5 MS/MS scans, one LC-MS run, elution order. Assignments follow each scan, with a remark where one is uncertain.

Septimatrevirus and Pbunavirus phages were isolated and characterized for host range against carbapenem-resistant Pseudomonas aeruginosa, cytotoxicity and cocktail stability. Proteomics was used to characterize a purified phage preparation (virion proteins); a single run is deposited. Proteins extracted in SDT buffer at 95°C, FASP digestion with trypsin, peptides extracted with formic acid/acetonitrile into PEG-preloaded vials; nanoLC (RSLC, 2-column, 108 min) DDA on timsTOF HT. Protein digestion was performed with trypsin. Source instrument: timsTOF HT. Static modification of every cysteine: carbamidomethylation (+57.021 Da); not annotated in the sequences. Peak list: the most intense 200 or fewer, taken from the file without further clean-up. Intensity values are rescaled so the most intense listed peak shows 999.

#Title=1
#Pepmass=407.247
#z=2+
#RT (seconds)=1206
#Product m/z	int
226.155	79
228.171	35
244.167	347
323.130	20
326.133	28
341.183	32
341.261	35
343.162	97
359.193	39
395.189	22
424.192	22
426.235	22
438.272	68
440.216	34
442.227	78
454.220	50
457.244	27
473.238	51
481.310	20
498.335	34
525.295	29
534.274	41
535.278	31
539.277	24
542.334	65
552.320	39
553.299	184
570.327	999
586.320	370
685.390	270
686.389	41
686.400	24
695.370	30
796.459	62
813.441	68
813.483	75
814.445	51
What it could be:
1) KVLNDPK, near certain
Peak annotations:
226.155 y2-H2O
228.171 b2
244.167 y2
341.183 y3-H2O
343.162 int. LND
359.193 y3
438.272 b4-NH3
440.216 int. LNDP
473.238 y4
542.334 a5
552.320 b5-H2O
553.299 b5-NH3
570.327 b5
586.320 y5
685.390 y6
686.389 y6 isotope
686.400 y6 isotope
813.483 precursor

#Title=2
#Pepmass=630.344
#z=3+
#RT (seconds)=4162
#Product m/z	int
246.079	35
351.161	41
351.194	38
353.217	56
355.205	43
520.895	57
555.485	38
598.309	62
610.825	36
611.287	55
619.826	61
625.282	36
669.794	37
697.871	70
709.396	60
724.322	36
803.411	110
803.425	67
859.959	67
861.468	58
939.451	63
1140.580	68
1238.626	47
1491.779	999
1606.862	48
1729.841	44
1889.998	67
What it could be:
1) GILNPGVVLSDDPQSHLK, very likely
Peak annotations:
353.217 int. PGVV
355.205 y6 2+
610.825 y11-H2O 2+
619.826 y11 2+
697.871 y13 2+
709.396 y6
803.411 y15 2+
859.959 y16 2+
939.451 y8
1238.626 y11
1491.779 y14

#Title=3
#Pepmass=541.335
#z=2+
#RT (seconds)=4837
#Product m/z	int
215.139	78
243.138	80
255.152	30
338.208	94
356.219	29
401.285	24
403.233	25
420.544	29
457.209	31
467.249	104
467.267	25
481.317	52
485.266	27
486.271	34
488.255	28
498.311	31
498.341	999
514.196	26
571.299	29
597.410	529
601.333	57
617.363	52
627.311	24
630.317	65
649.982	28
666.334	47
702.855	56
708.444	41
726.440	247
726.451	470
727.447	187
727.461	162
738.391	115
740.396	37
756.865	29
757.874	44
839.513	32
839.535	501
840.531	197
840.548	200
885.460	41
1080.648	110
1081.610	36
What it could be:
1) EILEVPLLR, near certain
Peak annotations:
215.139 a2
338.208 b3-H2O
356.219 b3
401.285 y3
467.249 b4-H2O
481.317 y4-NH3
485.266 b4
498.341 y4
597.410 y5
708.444 y6-H2O
726.451 y6
727.461 y6 isotope
839.535 y7
840.531 y7 isotope

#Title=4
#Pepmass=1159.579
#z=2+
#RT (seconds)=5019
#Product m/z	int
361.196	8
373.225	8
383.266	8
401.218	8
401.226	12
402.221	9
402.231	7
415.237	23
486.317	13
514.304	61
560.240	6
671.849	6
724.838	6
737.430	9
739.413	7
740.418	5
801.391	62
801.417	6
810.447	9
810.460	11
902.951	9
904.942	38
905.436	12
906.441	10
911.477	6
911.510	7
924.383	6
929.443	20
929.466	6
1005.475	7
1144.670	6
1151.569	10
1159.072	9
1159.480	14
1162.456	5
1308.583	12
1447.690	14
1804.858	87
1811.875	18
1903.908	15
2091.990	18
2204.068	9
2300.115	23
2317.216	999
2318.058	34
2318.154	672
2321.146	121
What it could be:
1) ILGMVPQATVESYQPIDDWR, very likely
Peak annotations:
361.196 y2
415.237 b4
514.304 b5
739.413 b7
740.418 b7 isotope
801.391 y6
810.460 b8
911.510 b9
929.443 y7
1308.583 y10
1804.858 y15
1903.908 y16
2091.990 y18
2318.154 precursor

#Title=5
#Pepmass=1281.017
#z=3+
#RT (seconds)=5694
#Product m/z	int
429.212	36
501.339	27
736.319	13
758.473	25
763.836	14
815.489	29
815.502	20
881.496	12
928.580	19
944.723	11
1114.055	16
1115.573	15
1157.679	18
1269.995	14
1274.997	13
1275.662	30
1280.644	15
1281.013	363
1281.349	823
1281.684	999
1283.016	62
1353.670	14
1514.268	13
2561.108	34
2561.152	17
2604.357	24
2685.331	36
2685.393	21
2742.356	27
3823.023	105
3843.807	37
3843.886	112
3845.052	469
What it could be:
1) KNADPQLAQATVTWNQNTNQFTLVGATIGTGVLAVAK, toss-up
Peak annotations:
429.212 b4
501.339 y5
758.473 y8
815.502 y9
928.580 y10
1157.679 y13
1274.997 precursor-H2O 3+
1281.013 precursor 3+
1281.349 precursor 3+ isotope
1281.684 precursor 3+ 2nd isotope
2604.357 y25
2685.393 y26-H2O